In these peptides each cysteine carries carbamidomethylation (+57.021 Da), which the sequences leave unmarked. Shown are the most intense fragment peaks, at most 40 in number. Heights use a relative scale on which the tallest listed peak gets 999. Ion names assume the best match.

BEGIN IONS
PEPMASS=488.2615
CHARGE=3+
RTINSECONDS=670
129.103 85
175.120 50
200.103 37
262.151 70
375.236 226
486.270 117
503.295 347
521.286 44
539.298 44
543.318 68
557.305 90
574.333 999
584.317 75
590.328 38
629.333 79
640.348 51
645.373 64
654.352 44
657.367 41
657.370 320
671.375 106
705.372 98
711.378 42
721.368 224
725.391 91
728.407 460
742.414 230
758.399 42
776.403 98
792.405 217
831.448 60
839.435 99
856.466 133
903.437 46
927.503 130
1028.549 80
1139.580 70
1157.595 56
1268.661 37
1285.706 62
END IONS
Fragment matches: {"y1": 175.120, "y2": 262.151, "y3": 375.236, "y4": 503.295, "y5": 574.333, "y6": 721.368, "y7": 792.405, "b5": 543.318, "b6": 671.375, "b7": 742.414, "y4-NH3": 486.270, "y5-NH3": 557.305, "y6-CH4SO": 657.370, "y7-CH4SO": 728.407, "y8-CH4SO": 856.466, "y8-NH3": 903.437, "y9-CH4SO": 927.503, "y10-CH4SO": 1028.549, "y11-CH4SO": 1157.595, "b6-NH3": 654.352, "b7-NH3": 725.391, "AQ internal": 200.103}
Assignment: IKETAQAM[Oxidation]AQLSR (confidence 98%)
Mods: oxidation on M8; Calculated mass: 1461.7610 Da; Precursor mass error: +1.2 ppm; Backbone bonds with an ion: 8 of 12; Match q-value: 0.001; Source protein: Exostosin-2 (EXT2, Q93063); Location: 167-179; Precursor neutral mass: 1461.763 Da; Order not shown by the fragments: I1-A5

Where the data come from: This one is from Homo sapiens. Sample conditions: strain: FreeStyle 293-F; material: purified recombinant protein complex (EXT1-EXT2); genotype: co-expression of N-terminally truncated EXT1 and EXT2 (His-tagged, secreted); extract: in-gel trypsin digest. Digestion of the proteins employed trypsin. Data acquired on Q Exactive.